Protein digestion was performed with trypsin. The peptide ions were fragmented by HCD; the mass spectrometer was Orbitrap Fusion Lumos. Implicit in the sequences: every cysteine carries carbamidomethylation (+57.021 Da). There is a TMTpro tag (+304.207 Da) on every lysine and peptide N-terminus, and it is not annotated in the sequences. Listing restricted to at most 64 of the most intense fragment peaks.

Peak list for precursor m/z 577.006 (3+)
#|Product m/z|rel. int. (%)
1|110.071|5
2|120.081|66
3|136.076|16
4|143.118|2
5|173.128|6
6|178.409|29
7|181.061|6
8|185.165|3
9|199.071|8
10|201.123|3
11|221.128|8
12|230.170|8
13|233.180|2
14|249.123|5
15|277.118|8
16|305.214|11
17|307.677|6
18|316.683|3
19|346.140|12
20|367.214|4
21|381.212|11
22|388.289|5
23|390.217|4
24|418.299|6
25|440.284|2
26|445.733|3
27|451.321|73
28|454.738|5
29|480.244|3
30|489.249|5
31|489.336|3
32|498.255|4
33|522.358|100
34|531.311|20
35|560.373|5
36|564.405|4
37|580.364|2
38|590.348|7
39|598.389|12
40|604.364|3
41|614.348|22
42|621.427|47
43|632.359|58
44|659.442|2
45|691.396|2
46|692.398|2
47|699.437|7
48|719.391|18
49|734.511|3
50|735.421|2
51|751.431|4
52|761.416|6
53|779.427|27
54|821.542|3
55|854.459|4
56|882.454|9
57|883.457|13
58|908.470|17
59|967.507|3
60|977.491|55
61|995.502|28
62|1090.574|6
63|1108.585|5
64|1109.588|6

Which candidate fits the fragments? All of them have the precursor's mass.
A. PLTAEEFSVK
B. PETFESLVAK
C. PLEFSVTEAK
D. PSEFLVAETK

PETFESLVAK (B). For the b and y ions, the match counts are 1 for A, 11 for B, 2 for C and 1 for D.

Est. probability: 99%
Assignments: y1 = 451.321; y2 = 522.358; y3 = 621.427; y4 = 734.511; y5 = 821.542; b2 = 531.311; b3 = 632.359; b4 = 779.427; b5 = 908.470; b6 = 995.502; b7 = 1108.585; b3-H2O = 614.348; b4-H2O = 761.416; b6-H2O = 977.491; b7-H2O = 1090.574; a3 = 604.364; a4 = 751.431; a6 = 967.507; SL-CO internal = 173.128; SL internal = 201.123; TF-CO internal = 221.128; TF internal = 249.123; FE internal = 277.118; immonium F = 120.081; whole tag = 305.214; b7 isotope = 1109.588